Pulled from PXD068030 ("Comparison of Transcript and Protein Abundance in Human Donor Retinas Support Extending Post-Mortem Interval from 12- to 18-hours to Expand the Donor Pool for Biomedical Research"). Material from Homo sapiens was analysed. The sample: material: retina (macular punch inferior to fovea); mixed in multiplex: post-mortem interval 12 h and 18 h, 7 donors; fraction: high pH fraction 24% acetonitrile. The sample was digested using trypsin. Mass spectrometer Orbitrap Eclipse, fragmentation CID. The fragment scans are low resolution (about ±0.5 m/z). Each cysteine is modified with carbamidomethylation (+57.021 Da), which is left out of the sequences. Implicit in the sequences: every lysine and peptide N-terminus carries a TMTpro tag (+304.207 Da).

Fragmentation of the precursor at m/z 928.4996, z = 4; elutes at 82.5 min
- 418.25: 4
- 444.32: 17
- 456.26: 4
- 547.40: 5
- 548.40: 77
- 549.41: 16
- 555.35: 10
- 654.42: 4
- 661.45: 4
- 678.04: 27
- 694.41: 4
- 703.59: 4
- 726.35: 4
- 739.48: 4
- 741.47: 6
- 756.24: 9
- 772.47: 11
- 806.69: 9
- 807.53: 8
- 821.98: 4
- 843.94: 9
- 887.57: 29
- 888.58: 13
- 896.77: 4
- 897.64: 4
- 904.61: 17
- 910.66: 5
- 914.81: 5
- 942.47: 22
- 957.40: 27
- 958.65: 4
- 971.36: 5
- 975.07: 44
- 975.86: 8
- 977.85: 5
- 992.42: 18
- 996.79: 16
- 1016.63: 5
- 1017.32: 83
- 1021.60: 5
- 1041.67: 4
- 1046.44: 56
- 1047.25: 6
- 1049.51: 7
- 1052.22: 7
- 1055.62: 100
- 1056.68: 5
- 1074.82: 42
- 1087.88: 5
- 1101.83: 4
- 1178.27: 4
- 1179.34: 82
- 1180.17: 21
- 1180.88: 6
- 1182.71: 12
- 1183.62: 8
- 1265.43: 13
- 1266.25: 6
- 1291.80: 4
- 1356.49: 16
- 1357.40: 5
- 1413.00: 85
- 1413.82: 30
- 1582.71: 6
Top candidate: LPEQPVDVPSEIADSSMTRPQELPELPK (confident, 99%)
Mods: only the fixed ones
Formula: C151[13C]14H270N36[15N]4O53S
Calculated mass: 3709.9734 Da
Share of listed intensity explained: 42%
Cleavages seen: 13 of 27
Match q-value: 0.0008
Precursor neutral mass: 3709.969 Da
Stretches of unproven order: P2-Q4, P5-V8, P9-I12, D14-M17, P20-Q21, P24-E25, P27-K28
Fragment annotation:
b1	418.25
y5++	444.32
y2	548.40
y2 M+1	549.41
y3	661.45
y9++ or y15+++	678.04
y10++	756.24
b4	772.47
y11++	806.69
y20+++	843.94
y5	887.57
y5 M+1	888.58
y15++	1016.63
b17-H2O++	1041.67
y16++	1052.22
b19++	1179.34
b8	1182.71
b8 M+1	1183.62
y20++	1265.43
b21++	1291.80
b22++	1356.49
b23++	1413.00